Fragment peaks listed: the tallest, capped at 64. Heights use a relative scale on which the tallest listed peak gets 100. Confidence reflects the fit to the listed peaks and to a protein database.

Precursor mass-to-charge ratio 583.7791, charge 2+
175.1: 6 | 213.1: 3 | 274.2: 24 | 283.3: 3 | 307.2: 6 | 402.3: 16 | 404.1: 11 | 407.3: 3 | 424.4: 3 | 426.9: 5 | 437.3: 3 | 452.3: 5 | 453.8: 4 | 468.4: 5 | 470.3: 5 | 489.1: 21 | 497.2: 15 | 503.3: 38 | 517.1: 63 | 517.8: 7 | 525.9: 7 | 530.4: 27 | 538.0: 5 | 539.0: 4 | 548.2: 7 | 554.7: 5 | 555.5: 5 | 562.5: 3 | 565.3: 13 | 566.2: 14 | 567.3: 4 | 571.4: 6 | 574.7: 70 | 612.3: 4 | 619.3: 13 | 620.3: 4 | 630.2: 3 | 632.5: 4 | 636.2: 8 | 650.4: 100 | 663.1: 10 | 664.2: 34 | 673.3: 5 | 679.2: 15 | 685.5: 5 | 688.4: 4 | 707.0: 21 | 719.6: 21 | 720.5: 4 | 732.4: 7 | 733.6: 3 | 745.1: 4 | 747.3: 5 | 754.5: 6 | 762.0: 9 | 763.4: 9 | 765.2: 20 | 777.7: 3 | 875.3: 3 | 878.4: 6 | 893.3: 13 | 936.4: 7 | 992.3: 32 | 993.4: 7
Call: (ac)-MDDIFTQVR (confident, 99%)
Calculated monoisotopic mass: 1165.5438 Da
Precursor error: -0.1 ppm
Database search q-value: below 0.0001
Observed mass: 1165.544 Da
Explained peaks:
ion	m/z
y1+	175.1
y2+	274.2
y3+	402.3
b3+	404.1
y8++	497.2
y4+	503.3
b4+	517.1
prec-H2O++	574.7
a5+	636.2
y5+	650.4
b5+	664.2
b6-H2O+	747.3
y6+	763.4
b6+	765.2
b7-H2O+	875.3
y7+	878.4
b7+	893.3
b8+	992.3

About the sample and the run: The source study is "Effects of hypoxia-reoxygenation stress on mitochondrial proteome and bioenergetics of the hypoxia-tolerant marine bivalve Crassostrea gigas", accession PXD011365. The specimen is from Magallana gigas. Sample details: material: gill mitochondria; extract: phosphoprotein-enriched mitochondrial proteins. Enzyme used for proteolysis: trypsin. The fragments were produced by CID. Fragments were measured at unit resolution, so match them within 0.5 m/z.